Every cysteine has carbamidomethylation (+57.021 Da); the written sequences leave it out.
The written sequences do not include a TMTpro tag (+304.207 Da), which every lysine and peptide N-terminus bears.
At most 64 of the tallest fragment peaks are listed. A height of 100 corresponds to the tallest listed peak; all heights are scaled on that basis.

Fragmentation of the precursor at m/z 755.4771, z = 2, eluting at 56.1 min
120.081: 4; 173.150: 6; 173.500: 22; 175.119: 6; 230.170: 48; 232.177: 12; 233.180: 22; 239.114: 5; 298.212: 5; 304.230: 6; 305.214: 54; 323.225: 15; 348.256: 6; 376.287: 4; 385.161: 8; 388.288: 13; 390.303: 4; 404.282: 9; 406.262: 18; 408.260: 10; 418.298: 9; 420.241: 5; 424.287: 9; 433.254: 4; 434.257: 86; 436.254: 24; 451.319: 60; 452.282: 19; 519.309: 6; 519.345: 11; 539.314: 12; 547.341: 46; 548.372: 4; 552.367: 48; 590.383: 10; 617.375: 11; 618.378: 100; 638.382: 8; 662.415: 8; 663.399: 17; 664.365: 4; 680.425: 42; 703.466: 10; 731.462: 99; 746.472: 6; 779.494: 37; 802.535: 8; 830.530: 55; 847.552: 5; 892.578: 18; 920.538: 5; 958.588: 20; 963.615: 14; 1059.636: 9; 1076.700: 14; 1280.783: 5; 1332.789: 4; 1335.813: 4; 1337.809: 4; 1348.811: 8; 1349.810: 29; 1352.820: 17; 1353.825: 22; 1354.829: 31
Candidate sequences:
- ELALVQTK [high, 99%]
Modifications: only the fixed ones; Molecular formula: C56[13C]14H122N12[15N]4O19; Calculated mass: 1508.9423 Da; Intensity explained: 64%; From protein: HECT-type E3 ubiquitin transferase (Nedd4l, F1LRN8); Organism: Rattus norvegicus
Peak annotations:
120.081: 4 none; 173.150: 6 none; 173.500: 22 none; 175.119: 6 none; 230.170: 48 none; 232.177: 12 none; 233.180: 22 none; 239.114: 5 none; 298.212: 5 LAL internal; 304.230: 6 none; 305.214: 54 whole tag; 323.225: 15 none; 348.256: 6 none; 376.287: 4 none; 385.161: 8 none; 388.288: 13 none; 390.303: 4 none; 404.282: 9 none; 406.262: 18 a1; 408.260: 10 none; 418.298: 9 none; 420.241: 5 none; 424.287: 9 none; 433.254: 4 none; 434.257: 86 b1; 436.254: 24 none; 451.319: 60 y1; 452.282: 19 none; 519.309: 6 none; 519.345: 11 a2; 539.314: 12 none; 547.341: 46 b2; 548.372: 4 none; 552.367: 48 y2; 590.383: 10 a3; 617.375: 11 none; 618.378: 100 b3; 638.382: 8 none; 662.415: 8 y3-H2O; 663.399: 17 y3-NH3; 664.365: 4 none; 680.425: 42 y3; 703.466: 10 a4; 731.462: 99 b4; 746.472: 6 p-H2O++; 779.494: 37 y4; 802.535: 8 a5; 830.530: 55 b5; 847.552: 5 none; 892.578: 18 y5; 920.538: 5 none; 958.588: 20 b6; 963.615: 14 y6; 1059.636: 9 b7; 1076.700: 14 y7; 1280.783: 5 none; 1332.789: 4 none; 1335.813: 4 none; 1337.809: 4 none; 1348.811: 8 none; 1349.810: 29 none; 1352.820: 17 none; 1353.825: 22 none; 1354.829: 31 none

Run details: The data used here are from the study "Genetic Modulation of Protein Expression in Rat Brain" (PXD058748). Material from Rattus norvegicus was analysed. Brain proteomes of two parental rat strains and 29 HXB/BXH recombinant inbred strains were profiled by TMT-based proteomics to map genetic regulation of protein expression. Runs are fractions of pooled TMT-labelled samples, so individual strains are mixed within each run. Sample details: material: whole brain. Digestion of the proteins employed trypsin. Instrument: Orbitrap Fusion, HCD.